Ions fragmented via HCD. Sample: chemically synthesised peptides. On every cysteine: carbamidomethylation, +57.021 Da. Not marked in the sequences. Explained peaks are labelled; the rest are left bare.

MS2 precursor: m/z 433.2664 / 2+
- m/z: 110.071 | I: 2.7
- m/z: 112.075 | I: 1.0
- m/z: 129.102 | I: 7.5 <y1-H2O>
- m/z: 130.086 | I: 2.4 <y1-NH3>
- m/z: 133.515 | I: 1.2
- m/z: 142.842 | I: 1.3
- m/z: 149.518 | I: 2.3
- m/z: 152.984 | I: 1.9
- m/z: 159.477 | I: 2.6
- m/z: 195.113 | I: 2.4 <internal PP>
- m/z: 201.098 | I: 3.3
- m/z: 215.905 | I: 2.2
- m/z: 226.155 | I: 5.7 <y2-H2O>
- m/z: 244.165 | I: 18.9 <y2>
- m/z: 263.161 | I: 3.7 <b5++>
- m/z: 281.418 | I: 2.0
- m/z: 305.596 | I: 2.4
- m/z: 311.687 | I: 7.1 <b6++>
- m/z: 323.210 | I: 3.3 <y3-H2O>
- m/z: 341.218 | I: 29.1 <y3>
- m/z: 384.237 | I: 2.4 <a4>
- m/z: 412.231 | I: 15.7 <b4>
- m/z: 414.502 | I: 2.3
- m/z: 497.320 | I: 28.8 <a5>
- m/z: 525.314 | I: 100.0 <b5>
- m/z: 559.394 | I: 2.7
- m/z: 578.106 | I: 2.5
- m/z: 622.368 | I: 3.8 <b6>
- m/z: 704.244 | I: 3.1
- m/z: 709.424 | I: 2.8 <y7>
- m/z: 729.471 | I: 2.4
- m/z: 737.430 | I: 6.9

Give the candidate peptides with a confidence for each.
RPSALPPK [0.95]

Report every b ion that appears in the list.
b4, b5 and b6.

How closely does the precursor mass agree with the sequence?
By calculation the m/z is 433.2663, which means an error of +0.1 ppm.

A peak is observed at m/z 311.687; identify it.
Assignment for m/z 311.687: b6++, i.e. the first 6 residues (RPSALP), charge 2+.

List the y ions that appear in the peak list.
y2, y3 and y7.